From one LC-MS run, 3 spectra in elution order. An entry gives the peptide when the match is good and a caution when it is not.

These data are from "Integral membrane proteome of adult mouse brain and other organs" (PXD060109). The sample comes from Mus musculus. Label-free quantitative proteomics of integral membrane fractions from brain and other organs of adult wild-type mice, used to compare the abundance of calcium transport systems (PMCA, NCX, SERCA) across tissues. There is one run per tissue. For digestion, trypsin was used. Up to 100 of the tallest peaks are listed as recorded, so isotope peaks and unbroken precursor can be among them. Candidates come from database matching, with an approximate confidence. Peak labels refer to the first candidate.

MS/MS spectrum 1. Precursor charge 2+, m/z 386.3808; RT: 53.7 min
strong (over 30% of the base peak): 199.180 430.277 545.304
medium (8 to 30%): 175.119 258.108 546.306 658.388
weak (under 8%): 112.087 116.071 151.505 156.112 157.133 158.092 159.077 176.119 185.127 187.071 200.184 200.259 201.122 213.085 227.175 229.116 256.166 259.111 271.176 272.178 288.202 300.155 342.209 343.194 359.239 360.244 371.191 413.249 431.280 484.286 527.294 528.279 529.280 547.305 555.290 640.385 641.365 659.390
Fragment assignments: none
Match: none found
Measured neutral mass: 770.747 Da

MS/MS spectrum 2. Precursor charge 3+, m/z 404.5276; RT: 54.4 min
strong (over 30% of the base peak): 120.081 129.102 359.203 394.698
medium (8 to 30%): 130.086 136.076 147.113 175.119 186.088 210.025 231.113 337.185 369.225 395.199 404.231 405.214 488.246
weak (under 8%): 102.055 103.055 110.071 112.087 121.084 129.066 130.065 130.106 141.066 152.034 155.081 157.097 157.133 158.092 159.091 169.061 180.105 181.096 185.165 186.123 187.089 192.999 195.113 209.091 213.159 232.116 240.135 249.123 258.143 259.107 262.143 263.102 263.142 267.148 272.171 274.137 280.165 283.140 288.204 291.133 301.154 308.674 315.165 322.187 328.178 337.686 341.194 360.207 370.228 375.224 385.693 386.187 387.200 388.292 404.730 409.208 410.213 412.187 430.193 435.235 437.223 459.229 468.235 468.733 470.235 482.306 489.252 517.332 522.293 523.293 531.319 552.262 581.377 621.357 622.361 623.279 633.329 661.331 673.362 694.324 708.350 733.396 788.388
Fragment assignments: none
Match: not identified
Measured neutral mass: 1210.561 Da

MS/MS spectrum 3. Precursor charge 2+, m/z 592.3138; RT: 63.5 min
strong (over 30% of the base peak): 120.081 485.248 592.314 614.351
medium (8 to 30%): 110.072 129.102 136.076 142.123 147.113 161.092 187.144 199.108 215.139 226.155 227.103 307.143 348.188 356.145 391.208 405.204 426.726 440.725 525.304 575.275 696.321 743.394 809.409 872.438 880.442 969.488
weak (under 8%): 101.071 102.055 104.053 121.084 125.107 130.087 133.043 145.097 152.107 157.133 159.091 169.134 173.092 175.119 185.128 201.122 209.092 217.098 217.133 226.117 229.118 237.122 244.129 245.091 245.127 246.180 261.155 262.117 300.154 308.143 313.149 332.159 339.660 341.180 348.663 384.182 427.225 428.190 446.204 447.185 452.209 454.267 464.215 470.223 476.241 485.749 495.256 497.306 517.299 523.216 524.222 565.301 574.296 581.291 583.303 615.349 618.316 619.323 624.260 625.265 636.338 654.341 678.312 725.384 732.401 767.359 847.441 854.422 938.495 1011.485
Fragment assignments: 161.09 = y2 +AA, 517.30 = y5 +KDL, 614.35 = y6 +P, 743.39 = y7 +E, 872.44 = y8 +E, 969.49 = y9 +P, 485.25 = y9 2+, 215.14 = b2 +LT, 725.38 = y7-H2O, 854.42 = y8-H2O, 476.24 = y9-H2O 2+, 187.14 = a2, 583.30 = prec-H2O 2+, 592.31 = prec 2+, 300.15 = int. DLA, 341.18 = int. PKD, 356.15 = int. PEE, 454.27 = int. PKDL, 470.22 = int. EPKD, 525.30 = int. PKDLA, 581.29 = int. PEEPK, 696.32 = int. PEEPKD, 102.06 = E immonium, 485.75 = y9 2+ iso1
Match: LTPEEPKDLAA
Match confidence: very likely, 90%
PTMs: none; Calculated monoisotopic mass: 1182.6132 Da; Precursor mass error: -0.1 ppm; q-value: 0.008; Measured neutral mass: 1182.613 Da